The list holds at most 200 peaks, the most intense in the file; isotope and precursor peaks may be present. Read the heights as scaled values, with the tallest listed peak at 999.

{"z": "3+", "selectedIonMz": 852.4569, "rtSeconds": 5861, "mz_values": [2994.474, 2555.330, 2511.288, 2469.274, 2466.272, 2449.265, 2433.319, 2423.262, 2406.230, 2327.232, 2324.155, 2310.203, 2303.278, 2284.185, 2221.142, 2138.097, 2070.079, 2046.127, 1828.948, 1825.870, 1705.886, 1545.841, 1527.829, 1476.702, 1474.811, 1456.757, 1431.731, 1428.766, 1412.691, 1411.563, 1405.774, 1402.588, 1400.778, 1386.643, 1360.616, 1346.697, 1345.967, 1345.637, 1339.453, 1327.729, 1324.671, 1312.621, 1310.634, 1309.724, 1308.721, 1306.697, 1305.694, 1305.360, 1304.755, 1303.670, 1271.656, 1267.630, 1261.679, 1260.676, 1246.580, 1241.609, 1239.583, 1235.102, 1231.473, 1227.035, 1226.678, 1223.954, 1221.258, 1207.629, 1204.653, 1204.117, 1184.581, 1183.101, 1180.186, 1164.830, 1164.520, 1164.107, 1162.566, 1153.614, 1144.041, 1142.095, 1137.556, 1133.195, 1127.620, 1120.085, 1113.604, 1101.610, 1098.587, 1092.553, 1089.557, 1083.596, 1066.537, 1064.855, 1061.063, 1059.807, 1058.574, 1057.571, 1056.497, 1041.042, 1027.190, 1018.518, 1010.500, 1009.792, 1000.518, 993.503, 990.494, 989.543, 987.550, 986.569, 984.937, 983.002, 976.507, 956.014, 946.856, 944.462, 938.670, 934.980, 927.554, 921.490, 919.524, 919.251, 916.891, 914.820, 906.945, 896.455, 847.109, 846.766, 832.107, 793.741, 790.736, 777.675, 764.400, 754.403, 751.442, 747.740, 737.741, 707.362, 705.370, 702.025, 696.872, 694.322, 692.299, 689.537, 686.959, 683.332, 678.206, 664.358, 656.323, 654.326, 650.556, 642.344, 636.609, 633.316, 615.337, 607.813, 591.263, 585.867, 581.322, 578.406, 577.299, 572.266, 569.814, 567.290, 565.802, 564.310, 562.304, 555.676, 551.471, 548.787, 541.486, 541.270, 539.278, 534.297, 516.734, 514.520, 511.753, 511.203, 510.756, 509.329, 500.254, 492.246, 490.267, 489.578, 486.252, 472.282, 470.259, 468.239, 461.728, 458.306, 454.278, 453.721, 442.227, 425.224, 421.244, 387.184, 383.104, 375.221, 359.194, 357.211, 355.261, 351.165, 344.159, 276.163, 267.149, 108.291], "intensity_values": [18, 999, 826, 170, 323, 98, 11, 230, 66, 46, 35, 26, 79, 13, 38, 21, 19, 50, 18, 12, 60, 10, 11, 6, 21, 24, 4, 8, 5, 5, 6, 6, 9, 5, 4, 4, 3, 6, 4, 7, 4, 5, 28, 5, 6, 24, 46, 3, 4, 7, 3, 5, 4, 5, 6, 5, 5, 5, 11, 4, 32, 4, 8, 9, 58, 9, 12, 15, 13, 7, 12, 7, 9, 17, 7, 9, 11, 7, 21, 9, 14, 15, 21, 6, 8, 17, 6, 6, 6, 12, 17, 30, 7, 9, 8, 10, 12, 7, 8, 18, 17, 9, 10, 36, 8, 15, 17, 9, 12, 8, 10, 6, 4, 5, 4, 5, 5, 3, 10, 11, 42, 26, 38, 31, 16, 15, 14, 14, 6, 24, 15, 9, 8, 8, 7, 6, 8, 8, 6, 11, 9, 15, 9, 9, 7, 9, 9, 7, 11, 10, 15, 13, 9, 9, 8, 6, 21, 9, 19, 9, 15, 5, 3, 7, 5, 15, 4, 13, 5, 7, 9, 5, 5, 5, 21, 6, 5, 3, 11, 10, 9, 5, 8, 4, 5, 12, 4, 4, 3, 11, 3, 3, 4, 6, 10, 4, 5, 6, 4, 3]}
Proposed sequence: VETGVLKPGM(ox)VVTFAPVNVTTEVK with an aluminium ion in place of three protons (+23.958 Da) (unlocalised), very low; or VETGVLKP(ox)GMVVTFAPVNVTTEVK + an aluminium ion in place of three protons (+23.958 Da) (site open), very low
The peaks do not settle the modification site.
Interpreted peaks for the first candidate: 359.194 = a4 | 387.184 = b4 | 468.239 = b5-H2O | 486.252 = b5 | 541.270 = y10 2+ | 564.310 = b11 2+ | 581.322 = b6-H2O | 656.323 = y12-H2O 2+ | 664.358 = b13 2+ | 683.332 = y6-NH3 | 764.400 = y14 2+ | 846.766 = parent-NH3 3+ | 993.503 = y9-NH3 | 1010.500 = y9 | 1113.604 = y21 2+ | 1127.620 = b11 | 1164.107 = y22 2+ | 1226.678 = b12 | 1312.621 = y12-NH3 | 1327.729 = b13 | 1456.757 = b14-H2O | 1474.811 = b14 | 1527.829 = y14 | 1545.841 = b15 | 2070.079 = y19 | 2310.203 = b22 | 2327.232 = y22 | 2555.330 = parent

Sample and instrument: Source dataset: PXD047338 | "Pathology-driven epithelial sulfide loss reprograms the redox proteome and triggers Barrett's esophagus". Species of origin: Homo sapiens. The study examines protein persulfidation and total proteome changes in esophageal epithelium across healthy squamous, reflux-exposed (GERD) and metaplastic (Barrett's esophagus) tissue from patients. Experimental models altering hydrogen sulfide levels are also used. The sample: material: esophageal biopsy. Proteins were proteolysed with trypsin. Analysis was carried out on timsTOF Pro 2.